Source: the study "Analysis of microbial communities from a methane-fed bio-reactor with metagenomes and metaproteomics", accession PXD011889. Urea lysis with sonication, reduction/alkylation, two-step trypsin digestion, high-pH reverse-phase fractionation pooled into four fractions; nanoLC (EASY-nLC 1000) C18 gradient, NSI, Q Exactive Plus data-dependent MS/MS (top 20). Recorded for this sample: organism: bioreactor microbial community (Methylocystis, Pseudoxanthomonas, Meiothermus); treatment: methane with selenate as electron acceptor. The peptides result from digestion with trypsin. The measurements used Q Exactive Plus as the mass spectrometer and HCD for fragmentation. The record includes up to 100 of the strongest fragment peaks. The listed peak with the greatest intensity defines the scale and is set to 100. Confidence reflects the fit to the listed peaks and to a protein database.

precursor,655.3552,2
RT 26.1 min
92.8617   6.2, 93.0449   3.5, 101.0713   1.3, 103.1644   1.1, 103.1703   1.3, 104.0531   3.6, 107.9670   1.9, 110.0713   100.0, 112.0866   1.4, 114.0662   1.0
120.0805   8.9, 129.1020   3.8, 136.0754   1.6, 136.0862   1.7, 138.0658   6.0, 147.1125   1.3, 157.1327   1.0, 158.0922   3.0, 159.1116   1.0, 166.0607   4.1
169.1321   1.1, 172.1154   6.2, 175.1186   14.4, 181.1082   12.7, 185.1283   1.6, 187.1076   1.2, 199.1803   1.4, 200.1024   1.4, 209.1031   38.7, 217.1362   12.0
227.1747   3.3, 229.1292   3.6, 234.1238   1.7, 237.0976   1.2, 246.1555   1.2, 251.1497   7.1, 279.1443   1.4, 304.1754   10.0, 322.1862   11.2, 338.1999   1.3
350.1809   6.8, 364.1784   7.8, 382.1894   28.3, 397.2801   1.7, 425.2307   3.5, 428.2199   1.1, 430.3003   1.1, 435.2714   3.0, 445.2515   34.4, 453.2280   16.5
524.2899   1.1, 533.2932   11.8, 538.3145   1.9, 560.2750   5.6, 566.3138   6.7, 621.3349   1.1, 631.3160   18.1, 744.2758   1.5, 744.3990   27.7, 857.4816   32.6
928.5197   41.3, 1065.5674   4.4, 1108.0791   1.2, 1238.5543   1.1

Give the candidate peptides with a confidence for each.
MLHALIADAQAR [0.99]

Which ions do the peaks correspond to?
{"101.07": "Q immonium", "104.05": "M immonium", "110.07": "H immonium", "112.09": "R-NH3 immonium", "157.13": "int AL-CO", "158.09": "y1-NH3", "175.12": "y1", "181.11": "int HA-CO", "185.13": "int AL", "199.18": "int LI-CO", "200.10": "int AQ", "209.10": "int HA", "217.14": "a2", "227.17": "int LI", "229.13": "y2-NH3", "246.16": "y2", "251.15": "int LH", "322.19": "int LHA", "364.18": "b3-H2O", "382.19": "b3", "425.23": "a4", "428.22": "y4-NH3", "435.27": "int LHAL", "445.25": "y4", "453.23": "b4", "524.29": "y10-H2O²⁺", "533.29": "y10²⁺", "538.31": "a5", "560.28": "y5", "566.31": "b5", "631.32": "y6", "744.40": "y7", "857.48": "y8", "928.52": "y9"}

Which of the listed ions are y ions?
y1, y2, y4, y5, y6, y7, y8, y9 and y10.